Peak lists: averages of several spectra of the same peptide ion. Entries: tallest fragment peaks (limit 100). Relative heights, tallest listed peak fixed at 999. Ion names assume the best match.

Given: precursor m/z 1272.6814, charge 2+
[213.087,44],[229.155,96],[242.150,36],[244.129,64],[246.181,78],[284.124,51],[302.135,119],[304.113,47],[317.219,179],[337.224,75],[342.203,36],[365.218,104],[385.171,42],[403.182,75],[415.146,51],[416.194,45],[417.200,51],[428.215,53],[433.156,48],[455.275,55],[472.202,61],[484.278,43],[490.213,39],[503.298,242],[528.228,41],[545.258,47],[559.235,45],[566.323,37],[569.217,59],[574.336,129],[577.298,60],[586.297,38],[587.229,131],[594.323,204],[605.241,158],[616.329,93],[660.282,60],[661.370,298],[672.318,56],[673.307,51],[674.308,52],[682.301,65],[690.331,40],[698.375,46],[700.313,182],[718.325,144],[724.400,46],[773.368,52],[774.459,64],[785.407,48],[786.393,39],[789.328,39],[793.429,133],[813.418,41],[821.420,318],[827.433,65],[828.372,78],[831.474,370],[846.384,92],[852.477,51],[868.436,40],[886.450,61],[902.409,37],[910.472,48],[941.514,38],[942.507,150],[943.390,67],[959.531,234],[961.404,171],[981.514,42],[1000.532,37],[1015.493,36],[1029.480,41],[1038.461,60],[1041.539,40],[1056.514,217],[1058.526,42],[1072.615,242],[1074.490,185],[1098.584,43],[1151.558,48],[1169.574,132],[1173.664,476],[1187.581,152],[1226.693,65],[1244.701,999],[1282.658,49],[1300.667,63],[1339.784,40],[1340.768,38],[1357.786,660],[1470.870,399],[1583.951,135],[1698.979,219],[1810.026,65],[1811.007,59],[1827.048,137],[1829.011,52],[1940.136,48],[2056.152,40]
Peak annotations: 246.181 [y2 +VK], 317.219 [y3 +A], 503.298 [y4 +W], 574.336 [y5 +A], 661.370 [y6 +S], 831.474 [y8 +GL], 959.531 [y9 +Q], 1072.615 [y10 +L], 1173.664 [y11 +T], 1244.701 [y12 +A], 1357.786 [y13 +I], 1470.870 [y14 +L], 1583.951 [y15 +L], 1698.979 [y16 +D], 1827.048 [y17 +Q], 1940.136 [y18 +L], 302.135 [b3 +TAE], 403.182 [b4 +T], 490.213 [b5 +S], 605.241 [b6 +D], 718.325 [b7 +L], 846.384 [b8 +Q], 961.404 [b9 +D], 1074.490 [b10 +L], 1187.581 [b11 +L], 1300.667 [b12 +I], 229.155 [y2-NH3], 941.514 [y9-H2O], 942.507 [y9-NH3], 1226.693 [y12-H2O], 1339.784 [y13-H2O], 1340.768 [y13-NH3], 1810.026 [y17-NH3], 284.124 [b3-H2O], 385.171 [b4-H2O], 472.202 [b5-H2O], 587.229 [b6-H2O], 700.313 [b7-H2O], 828.372 [b8-H2O], 1169.574 [b11-H2O], 1282.658 [b12-H2O], 690.331 [a7], 242.150 [int. LQ], 304.113 [int. TSD], 342.203 [int. DLL], 416.194 [int. SAWA], 417.200 [int. TSDL], 433.156 [int. ETSD], 1811.007 [y17-NH3 isotope]
Interpretation: TAETSDLQDLLIATLQGLSAWAVK
Assignment confidence: 0.99
Mods: none
Chemical formula: C113H186N28O38
Calculated monoisotopic mass: 2543.3483 Da
Backbone bonds with an ion: 19 of 23
Order not fixed by the main ion series: T1-E3, G17-L18, V23-K24

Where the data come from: organism=Escherichia coli. Spectra were acquired by HCD fragmentation.